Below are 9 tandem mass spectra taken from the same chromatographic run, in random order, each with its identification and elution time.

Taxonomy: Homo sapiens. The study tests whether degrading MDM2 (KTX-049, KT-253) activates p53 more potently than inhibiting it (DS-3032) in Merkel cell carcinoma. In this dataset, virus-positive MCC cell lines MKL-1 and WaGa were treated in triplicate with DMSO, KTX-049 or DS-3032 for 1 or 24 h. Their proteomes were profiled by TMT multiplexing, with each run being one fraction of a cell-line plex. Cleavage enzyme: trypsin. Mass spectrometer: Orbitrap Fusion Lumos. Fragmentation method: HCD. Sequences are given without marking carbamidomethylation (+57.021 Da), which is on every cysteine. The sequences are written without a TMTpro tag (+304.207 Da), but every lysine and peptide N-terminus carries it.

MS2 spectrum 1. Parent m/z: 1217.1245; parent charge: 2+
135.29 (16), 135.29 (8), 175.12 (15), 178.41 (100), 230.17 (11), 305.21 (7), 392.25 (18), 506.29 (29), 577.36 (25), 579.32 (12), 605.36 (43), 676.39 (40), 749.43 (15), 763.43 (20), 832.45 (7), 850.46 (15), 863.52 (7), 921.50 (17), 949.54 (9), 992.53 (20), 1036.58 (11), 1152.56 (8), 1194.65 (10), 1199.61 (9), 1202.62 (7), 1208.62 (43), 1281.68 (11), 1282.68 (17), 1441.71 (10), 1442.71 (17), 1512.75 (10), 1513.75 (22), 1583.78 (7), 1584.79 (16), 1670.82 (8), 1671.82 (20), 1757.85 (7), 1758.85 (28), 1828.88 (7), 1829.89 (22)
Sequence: SNVASSAACSSASSLGLGLAYR [99%]
Ion assignments:
* 175.12 = y1
* 305.21 = cleaved tag
* 392.25 = b1
* 506.29 = b2
* 577.36 = a3
* 579.32 = y5
* 605.36 = b3
* 676.39 = b4
* 749.43 = y7
* 763.43 = b5
* 832.45 = b6-H2O
* 850.46 = b6
* 921.50 = b7
* 949.54 = y9
* 992.53 = b8
* 1036.58 = y10
* 1152.56 = b9
* 1194.65 = y12
* 1208.62 = precursor-NH3++
* 1281.68 = y13
* 1282.68 = y13 isotope
* 1441.71 = y14
* 1512.75 = y15
* 1583.78 = y16
* 1670.82 = y17
* 1757.85 = y18
* 1828.88 = y19
Recorded at 40.5 min

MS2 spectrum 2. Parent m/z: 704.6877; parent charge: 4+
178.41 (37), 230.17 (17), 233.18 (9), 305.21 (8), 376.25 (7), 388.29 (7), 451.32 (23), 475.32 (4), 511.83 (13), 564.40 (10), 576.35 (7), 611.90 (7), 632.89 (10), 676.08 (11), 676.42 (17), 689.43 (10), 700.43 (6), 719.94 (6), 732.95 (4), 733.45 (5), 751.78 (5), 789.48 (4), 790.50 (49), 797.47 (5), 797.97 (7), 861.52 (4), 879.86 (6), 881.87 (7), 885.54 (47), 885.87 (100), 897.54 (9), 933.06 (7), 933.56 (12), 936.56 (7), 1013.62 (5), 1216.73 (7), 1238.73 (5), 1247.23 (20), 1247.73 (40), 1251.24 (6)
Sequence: AVKDELLSEKPEIK [99%]
Ion assignments:
* 305.21 = cleaved tag
* 376.25 = b1
* 451.32 = y1
* 475.32 = b2
* 511.83 = b4++
* 564.40 = y2
* 576.35 = b5++
* 611.90 = y5++
* 632.89 = b6++
* 676.08 = b10+++
* 676.42 = y6++
* 689.43 = b7++
* 700.43 = precursor-NH3++++
* 719.94 = y7++
* 732.95 = b8++
* 733.45 = b8++ isotope
* 790.50 = y4
* 797.47 = b9++
* 797.97 = b9++ isotope
* 897.54 = y10++
* 1013.62 = b10++
Recorded at 45.7 min

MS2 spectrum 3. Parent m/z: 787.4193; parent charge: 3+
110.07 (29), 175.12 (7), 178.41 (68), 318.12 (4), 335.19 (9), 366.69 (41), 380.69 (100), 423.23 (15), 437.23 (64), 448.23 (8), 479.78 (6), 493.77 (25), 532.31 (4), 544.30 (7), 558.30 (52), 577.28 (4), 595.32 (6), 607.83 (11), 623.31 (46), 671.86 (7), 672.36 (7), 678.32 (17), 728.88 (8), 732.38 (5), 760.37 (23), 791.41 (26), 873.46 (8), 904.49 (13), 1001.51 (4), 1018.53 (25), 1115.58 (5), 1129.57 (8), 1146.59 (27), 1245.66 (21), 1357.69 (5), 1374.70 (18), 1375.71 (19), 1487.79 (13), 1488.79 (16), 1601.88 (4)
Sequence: TGCHLLEVQNIITELCR [99%]
Ion assignments:
* 110.07 = Imm-H
* 175.12 = y1
* 318.12 = y2-NH3
* 380.69 = b4++
* 437.23 = b5++
* 448.23 = y3
* 493.77 = b6++
* 558.30 = b7++
* 577.28 = y4
* 595.32 = a3
* 607.83 = b8++
* 623.31 = b3
* 671.86 = b9++
* 672.36 = b9++ isotope
* 678.32 = y5
* 728.88 = b10++
* 732.38 = a4
* 760.37 = b4
* 791.41 = y6
* 873.46 = b5
* 904.49 = y7
* 1001.51 = y8-NH3
* 1018.53 = y8
* 1115.58 = b7
* 1129.57 = y9-NH3
* 1146.59 = y9
* 1245.66 = y10
* 1357.69 = y11-NH3
* 1374.70 = y11
* 1375.71 = y11 isotope
* 1487.79 = y12
* 1488.79 = y12 isotope
Recorded at 74.1 min

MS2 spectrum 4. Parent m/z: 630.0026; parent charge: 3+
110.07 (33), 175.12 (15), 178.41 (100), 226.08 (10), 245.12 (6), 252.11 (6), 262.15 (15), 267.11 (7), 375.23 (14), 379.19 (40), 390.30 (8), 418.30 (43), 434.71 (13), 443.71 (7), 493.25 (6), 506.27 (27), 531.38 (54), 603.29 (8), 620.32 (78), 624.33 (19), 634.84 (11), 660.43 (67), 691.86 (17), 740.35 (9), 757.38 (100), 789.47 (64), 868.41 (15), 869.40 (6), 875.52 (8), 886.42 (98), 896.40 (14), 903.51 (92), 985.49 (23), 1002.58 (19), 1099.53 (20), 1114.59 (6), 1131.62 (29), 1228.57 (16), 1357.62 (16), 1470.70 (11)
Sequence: LLEENVEHNMISR [99%]
Ion assignments:
* 110.07 = Imm-H
* 175.12 = y1
* 245.12 = y2-NH3
* 252.11 = int. HN
* 262.15 = y2
* 267.11 = int. EH
* 375.23 = y3
* 379.19 = y6++
* 390.30 = a1
* 418.30 = b1
* 434.71 = y7-H2O++
* 443.71 = y7++
* 493.25 = y8++
* 506.27 = y4
* 531.38 = b2
* 603.29 = y5-NH3
* 620.32 = y5
* 624.33 = precursor-NH3+++
* 634.84 = b8++
* 660.43 = b3
* 691.86 = b9++
* 740.35 = y6-NH3
* 757.38 = y6
* 789.47 = b4
* 868.41 = y7-H2O
* 869.40 = y7-NH3
* 875.52 = a5
* 886.42 = y7
* 903.51 = b5
* 985.49 = y8
* 1002.58 = b6
* 1099.53 = y9
* 1114.59 = b7-NH3
* 1131.62 = b7
* 1228.57 = y10
* 1357.62 = y11
* 1470.70 = y12
Recorded at 30.1 min

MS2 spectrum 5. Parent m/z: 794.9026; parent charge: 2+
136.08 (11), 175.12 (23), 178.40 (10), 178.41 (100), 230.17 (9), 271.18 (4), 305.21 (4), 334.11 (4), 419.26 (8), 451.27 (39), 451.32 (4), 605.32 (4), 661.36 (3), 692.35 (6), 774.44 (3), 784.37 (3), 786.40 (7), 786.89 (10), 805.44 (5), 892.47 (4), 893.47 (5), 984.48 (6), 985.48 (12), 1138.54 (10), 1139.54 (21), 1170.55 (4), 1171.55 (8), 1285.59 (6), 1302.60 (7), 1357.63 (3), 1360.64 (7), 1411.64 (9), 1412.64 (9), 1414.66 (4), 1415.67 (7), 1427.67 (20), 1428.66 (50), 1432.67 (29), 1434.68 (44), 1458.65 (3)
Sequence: NGESLSMDYIR [99%]
Ion assignments:
* 136.08 = Imm-Y
* 175.12 = y1
* 271.18 = y2-NH3
* 305.21 = cleaved tag
* 334.11 = int. SMD
* 419.26 = b1
* 451.27 = y3
* 605.32 = b3
* 692.35 = b4
* 784.37 = y6
* 805.44 = b5
* 892.47 = b6
* 893.47 = b6 isotope
* 984.48 = y8
* 1138.54 = b8
* 1170.55 = y10
Recorded at 24.8 min

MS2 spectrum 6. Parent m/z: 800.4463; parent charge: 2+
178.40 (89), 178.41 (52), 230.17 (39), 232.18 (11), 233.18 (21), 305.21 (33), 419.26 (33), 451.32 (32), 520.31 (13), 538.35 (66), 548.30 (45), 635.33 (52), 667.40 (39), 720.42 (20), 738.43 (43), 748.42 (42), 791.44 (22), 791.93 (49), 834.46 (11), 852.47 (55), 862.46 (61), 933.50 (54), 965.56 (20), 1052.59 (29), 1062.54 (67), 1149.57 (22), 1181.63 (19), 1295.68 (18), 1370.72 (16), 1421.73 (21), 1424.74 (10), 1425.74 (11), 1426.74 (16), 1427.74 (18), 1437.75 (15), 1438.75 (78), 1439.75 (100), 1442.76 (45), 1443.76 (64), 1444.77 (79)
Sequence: NESLNAESK [99%]
Ion assignments:
* 305.21 = cleaved tag
* 419.26 = b1
* 451.32 = y1
* 520.31 = a2
* 538.35 = y2
* 548.30 = b2
* 635.33 = b3
* 667.40 = y3
* 720.42 = y4-H2O
* 738.43 = y4
* 748.42 = b4
* 791.44 = precursor-H2O++
* 791.93 = precursor-NH3++
* 834.46 = y5-H2O
* 852.47 = y5
* 862.46 = b5
* 933.50 = b6
* 965.56 = y6
* 1052.59 = y7
* 1062.54 = b7
* 1149.57 = b8
* 1181.63 = y8
Recorded at 9.2 min

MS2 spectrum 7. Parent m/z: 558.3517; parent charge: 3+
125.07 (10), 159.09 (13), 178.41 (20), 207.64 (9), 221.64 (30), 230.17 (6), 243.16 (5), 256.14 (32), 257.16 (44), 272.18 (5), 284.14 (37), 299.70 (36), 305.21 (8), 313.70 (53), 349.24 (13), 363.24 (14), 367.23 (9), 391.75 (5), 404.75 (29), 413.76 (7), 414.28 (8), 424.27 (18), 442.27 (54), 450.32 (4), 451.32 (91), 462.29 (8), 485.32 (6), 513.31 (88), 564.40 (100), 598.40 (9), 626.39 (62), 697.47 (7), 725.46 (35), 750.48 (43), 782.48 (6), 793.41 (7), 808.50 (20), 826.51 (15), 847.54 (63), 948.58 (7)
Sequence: HALVTPWLK [99%]
Ion assignments:
* 159.09 = Imm-W
* 221.64 = b1++
* 256.14 = int. PW-CO
* 257.16 = b2++
* 284.14 = int. PW
* 305.21 = cleaved tag
* 313.70 = b3++
* 363.24 = b4++
* 367.23 = y3-NH3++
* 404.75 = b5-H2O++
* 413.76 = b5++
* 414.28 = a1
* 424.27 = y4++
* 442.27 = b1
* 451.32 = y1
* 462.29 = b6++
* 485.32 = a2
* 513.31 = b2
* 564.40 = y2
* 598.40 = a3
* 626.39 = b3
* 697.47 = a4
* 725.46 = b4
* 750.48 = y3
* 808.50 = b5-H2O
* 826.51 = b5
* 847.54 = y4
* 948.58 = y5
Recorded at 43.0 min

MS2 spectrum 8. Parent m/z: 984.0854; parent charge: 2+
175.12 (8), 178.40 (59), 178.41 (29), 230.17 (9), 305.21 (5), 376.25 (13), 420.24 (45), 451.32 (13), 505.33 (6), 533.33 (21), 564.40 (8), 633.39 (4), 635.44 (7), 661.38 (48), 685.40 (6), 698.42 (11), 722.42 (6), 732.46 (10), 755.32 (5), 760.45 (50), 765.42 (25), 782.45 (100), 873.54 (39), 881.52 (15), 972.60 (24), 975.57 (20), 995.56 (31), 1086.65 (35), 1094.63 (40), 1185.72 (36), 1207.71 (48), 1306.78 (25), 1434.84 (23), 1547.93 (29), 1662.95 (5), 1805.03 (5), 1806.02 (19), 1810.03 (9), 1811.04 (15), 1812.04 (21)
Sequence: DIQVIVNVPPTIQAR [99%]
Ion assignments:
* 175.12 = y1
* 305.21 = cleaved tag
* 420.24 = b1
* 505.33 = a2
* 533.33 = b2
* 633.39 = a3
* 661.38 = b3
* 685.40 = y6
* 732.46 = a4
* 760.45 = b4
* 765.42 = y7-NH3
* 782.45 = y7
* 873.54 = b5
* 881.52 = y8
* 972.60 = b6
* 975.57 = precursor-NH3++
* 995.56 = y9
* 1086.65 = b7
* 1094.63 = y10
* 1185.72 = b8
* 1207.71 = y11
* 1306.78 = y12
* 1434.84 = y13
* 1547.93 = y14
Recorded at 60.0 min

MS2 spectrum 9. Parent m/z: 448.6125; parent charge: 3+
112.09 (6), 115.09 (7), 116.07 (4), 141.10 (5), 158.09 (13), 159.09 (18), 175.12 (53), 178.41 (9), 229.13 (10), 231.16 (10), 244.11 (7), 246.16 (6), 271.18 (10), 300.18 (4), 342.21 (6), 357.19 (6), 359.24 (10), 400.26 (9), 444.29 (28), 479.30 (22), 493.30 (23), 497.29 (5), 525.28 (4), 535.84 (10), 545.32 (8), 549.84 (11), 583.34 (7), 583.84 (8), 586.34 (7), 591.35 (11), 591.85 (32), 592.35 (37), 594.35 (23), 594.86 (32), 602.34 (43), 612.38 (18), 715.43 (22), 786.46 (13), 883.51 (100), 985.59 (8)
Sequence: RPALGWLAR [99%]
Ion assignments:
* 112.09 = Imm-R-NH3
* 158.09 = y1-NH3
* 159.09 = Imm-W
* 175.12 = y1
* 229.13 = y2-NH3
* 231.16 = b1++
* 244.11 = int. GW
* 246.16 = y2
* 271.18 = b2-NH3++
* 342.21 = y3-NH3
* 357.19 = int. LGW
* 359.24 = y3
* 400.26 = b5++
* 493.30 = b6++
* 525.28 = int. PALGW
* 545.32 = y4
* 549.84 = b7++
* 602.34 = y5
* 612.38 = b3-NH3
* 715.43 = y6
* 786.46 = y7
* 883.51 = y8
* 985.59 = b6
Recorded at 26.8 min